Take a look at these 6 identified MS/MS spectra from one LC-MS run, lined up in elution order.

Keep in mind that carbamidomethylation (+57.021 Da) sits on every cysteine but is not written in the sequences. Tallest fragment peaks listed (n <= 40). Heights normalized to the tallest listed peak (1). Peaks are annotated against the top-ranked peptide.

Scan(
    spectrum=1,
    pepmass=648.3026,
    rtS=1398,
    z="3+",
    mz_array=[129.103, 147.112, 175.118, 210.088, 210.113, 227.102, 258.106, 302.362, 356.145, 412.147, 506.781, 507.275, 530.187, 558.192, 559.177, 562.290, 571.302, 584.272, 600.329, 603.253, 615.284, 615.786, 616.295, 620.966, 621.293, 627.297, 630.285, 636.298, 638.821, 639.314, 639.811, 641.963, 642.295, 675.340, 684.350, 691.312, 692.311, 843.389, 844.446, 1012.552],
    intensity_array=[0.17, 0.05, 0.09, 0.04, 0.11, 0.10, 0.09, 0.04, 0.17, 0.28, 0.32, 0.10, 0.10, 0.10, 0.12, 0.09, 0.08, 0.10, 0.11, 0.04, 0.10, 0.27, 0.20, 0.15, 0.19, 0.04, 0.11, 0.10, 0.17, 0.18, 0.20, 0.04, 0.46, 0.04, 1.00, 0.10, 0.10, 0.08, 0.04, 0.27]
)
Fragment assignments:
147.112	y1 +K
1012.552	y11
506.781	y11^2+
571.302	y12^2+ +E
684.350	y14^2+ +PE
843.389	y17^2+ +NGM(+15.99)
258.106	b2 +QE
129.103	y1-18
562.290	y12-18^2+
675.340	y14-18^2+
412.147	b4-17
558.192	b5-18
559.177	b5-17
642.295	precursor-18^3+
227.102	internal PE
356.145	internal PEE
Plausible peptides:
1. QENGM(+15.99)PEEPATTARGGPGK: 90%

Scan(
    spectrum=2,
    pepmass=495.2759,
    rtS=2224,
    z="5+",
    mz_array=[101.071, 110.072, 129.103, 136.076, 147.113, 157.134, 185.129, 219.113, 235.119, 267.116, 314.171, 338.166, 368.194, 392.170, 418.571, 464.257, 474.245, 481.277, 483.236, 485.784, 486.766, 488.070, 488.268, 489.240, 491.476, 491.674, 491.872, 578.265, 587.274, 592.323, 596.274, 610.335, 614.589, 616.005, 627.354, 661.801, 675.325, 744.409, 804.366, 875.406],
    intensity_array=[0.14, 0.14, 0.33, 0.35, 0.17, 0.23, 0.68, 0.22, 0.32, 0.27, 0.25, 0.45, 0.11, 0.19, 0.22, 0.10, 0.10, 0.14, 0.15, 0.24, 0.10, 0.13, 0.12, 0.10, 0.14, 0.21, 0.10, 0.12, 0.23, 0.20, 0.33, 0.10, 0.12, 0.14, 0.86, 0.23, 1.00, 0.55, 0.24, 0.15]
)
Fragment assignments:
147.113	y1 +K
627.354	y11^2+
418.571	y11^3+
464.257	y12^3+ +H
744.409	y13^2+ +P
592.323	y16^3+ +TSV
616.005	y17^3+ +A
129.103	y1-18
587.274	y5-17
368.194	b3-17
481.277	b4-17
101.071	a1
491.476	precursor-18^5+
491.674	precursor-17^5+
110.072	imm H
491.872	precursor-17^5+ M+1
Plausible peptides:
1. QKQLQATSVPHPVSRPLNNTQK selected as M+1: 90%

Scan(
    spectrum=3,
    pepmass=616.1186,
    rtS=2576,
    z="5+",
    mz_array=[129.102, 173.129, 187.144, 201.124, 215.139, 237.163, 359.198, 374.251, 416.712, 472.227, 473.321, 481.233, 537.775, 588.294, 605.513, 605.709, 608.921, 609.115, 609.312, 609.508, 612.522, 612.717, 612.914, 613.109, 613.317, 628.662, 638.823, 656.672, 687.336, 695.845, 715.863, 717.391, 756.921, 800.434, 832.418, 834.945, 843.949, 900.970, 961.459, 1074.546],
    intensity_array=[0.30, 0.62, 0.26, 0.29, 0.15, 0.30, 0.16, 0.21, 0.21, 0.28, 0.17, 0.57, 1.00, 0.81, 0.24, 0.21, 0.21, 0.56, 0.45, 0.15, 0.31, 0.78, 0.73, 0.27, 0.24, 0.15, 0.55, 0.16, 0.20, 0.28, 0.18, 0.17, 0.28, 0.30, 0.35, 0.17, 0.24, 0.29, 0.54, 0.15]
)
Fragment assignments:
374.251	y3 +KAR
473.321	y4 +V
237.163	y4^2+
717.391	y6 +ED
359.198	y6^2+
832.418	y7 +D
416.712	y7^2+
961.459	y8 +E
481.233	y8^2+
1074.546	y9 +I
537.775	y9^2+
588.294	y10^2+ +T
638.823	y11^2+ +T
695.845	y12^2+ +N
201.124	b2 +SL
756.921	b14^2+
800.434	b15^2+ +S
843.949	b16^2+ +S
900.970	b17^2+ +N
472.227	y8-18^2+
687.336	y12-17^2+
834.945	b16-18^2+
173.129	a2
612.522	precursor-18^5+
612.717	precursor-17^5+
187.144	internal TI-28
215.139	internal TI
612.914	precursor-17^5+ M+1
613.109	precursor-17^5+ M+2
Plausible peptides:
1. SLLKKPDGVKESTESSNTTIEDEDVKAR: 90%

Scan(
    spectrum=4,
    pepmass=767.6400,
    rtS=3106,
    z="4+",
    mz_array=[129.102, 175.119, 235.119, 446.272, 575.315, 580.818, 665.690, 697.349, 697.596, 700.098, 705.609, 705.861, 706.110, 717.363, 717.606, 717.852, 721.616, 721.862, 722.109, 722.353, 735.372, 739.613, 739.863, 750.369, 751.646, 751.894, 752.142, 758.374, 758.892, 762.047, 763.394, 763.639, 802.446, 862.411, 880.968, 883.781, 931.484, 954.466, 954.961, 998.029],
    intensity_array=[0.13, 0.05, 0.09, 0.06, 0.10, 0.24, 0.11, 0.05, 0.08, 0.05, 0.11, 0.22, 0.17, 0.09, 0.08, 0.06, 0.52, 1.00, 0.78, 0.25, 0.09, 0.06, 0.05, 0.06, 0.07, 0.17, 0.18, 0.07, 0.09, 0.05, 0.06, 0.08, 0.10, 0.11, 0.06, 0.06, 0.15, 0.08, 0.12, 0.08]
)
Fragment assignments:
175.119	y1 +R
446.272	y4 +GTL
575.315	y5 +E
802.446	y7 +NL
931.484	y8 +E
580.818	y10^2+ +TK
880.968	y16^2+
998.029	y18^2+ +PH
665.690	y18^3+
883.781	y24^3+
697.349	y25^4+ +H
954.466	b18^2+
697.596	y25^4+ M+1
954.961	b18^2+ M+1
Plausible peptides:
1. LAPHM(+15.99)QNAGHPHALSTLDTKENLEGTLR: 90%

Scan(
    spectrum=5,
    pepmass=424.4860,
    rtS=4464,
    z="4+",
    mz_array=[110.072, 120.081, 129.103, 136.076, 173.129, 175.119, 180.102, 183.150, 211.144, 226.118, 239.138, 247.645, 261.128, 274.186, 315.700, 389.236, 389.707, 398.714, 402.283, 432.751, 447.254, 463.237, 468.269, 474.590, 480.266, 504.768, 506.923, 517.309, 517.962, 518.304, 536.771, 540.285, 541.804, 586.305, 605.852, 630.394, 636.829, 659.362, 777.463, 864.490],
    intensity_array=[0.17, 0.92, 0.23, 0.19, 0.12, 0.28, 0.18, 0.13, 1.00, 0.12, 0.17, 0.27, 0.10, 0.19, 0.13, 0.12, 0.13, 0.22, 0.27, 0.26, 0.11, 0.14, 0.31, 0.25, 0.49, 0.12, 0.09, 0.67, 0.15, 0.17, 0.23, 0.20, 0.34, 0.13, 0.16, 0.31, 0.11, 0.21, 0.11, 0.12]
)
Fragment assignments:
175.119	y1 +R
274.186	y2 +V
402.283	y3 +K
517.309	y4 +D
630.394	y5 +I
315.700	y5^2+
777.463	y6 +F
389.236	y6^2+
864.490	y7 +S
432.751	y7^2+
468.269	y8^2+ +A
541.804	y9^2+ +F
605.852	y10^2+ +K
480.266	y12^3+ +NN
517.962	y13^3+ +L
474.590	b12^3+
239.138	b2-18
120.081	imm F
Plausible peptides:
1. (+42.01)-TLNNKFASFIDKVR: 99%

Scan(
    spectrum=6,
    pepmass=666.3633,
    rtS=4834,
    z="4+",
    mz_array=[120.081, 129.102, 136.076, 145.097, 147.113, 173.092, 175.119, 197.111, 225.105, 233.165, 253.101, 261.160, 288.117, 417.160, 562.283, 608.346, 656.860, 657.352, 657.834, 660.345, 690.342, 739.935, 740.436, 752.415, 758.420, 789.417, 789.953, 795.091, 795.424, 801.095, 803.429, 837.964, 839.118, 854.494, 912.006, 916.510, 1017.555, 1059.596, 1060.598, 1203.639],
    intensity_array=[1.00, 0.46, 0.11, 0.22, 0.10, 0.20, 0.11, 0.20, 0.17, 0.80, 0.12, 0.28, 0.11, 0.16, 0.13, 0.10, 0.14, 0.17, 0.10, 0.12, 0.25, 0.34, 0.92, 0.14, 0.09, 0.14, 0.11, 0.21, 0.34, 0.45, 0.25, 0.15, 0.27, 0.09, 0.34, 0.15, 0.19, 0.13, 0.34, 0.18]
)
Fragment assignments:
147.113	y1 +K
562.283	y5
690.342	y6 +Q
803.429	y7 +L
916.510	y8 +L
1017.555	y9 +T
1203.639	y10 +W
837.964	y14^2+
801.095	y20^3+
261.160	b2 +FL
839.118	b21^3+
129.102	y1-18
233.165	a2
120.081	imm F
Plausible peptides:
1. FLEQQNKVLETKWTLLQEQGTK selected as M+1: 90%

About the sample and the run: The sample under study is from Homo sapiens. Experimental condition: material: cultured breast cancer cells. Protease for the digest: trypsin. The fragments were produced by HCD.